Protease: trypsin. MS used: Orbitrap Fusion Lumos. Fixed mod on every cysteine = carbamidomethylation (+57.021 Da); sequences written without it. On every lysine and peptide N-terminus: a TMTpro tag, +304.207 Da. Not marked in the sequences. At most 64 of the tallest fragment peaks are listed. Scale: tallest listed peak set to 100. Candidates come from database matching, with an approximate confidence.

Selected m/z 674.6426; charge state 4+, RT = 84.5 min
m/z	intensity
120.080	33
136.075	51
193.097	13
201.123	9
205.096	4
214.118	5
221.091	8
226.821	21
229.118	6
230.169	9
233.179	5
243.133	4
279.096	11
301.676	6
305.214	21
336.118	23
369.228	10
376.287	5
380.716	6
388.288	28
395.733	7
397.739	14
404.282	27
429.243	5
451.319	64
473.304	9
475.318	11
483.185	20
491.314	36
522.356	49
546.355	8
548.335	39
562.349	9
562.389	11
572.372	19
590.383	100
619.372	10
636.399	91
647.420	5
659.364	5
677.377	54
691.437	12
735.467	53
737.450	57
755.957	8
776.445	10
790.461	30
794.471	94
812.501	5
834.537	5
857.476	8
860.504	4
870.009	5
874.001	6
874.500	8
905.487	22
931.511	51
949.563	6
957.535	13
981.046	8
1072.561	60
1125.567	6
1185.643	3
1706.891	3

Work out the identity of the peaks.
451.319 -> y1 +K | 522.356 -> y2 +A | 636.399 -> y3 +N | 735.467 -> y4 +V | 834.537 -> y5 +V | 949.563 -> y6 +D | 691.437 -> y7++ +K | 755.957 -> y8++ +E | 812.501 -> y9++ +L | 870.009 -> y10++ +D | 404.282 -> b1 +V | 491.314 -> b2 +S | 590.383 -> b3 +V | 737.450 -> b4 +F | 794.471 -> b5 +G | 957.535 -> b6 +Y | 1072.561 -> b7 +D | 1185.643 -> b8 +L | 874.001 -> b10++ +EK | 931.511 -> b11++ +D | 981.046 -> b12++ +V | 619.372 -> y3-NH3 | 473.304 -> b2-H2O | 572.372 -> b3-H2O | 376.287 -> a1 | 562.389 -> a3 | 193.097 -> int. GY-CO | 201.123 -> int. DL-CO | 205.096 -> int. FG | 214.118 -> int. VN | 221.091 -> int. GY | 229.118 -> int. DL | 243.133 -> int. LE | 279.096 -> int. YD | 336.118 -> int. GYD | 483.185 -> int. FGYD | 548.335 -> int. KD | 562.349 -> int. EK | 659.364 -> int. EKD-H2O | 677.377 -> int. EKD | 776.445 -> int. EKDV | 790.461 -> int. DLEK | 120.080 -> imm(F) | 136.075 -> imm(Y) | 305.214 -> tag ion | 874.500 -> b10++ isotope

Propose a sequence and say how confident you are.
VSVFGYDLEKDVVNAK (confidence 0.99)

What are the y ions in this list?
y1, y2, y3, y4, y5, y6, y7, y8, y9 and y10.

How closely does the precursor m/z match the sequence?
The calculated value is m/z 674.6426, and the resulting error is 0.0 ppm.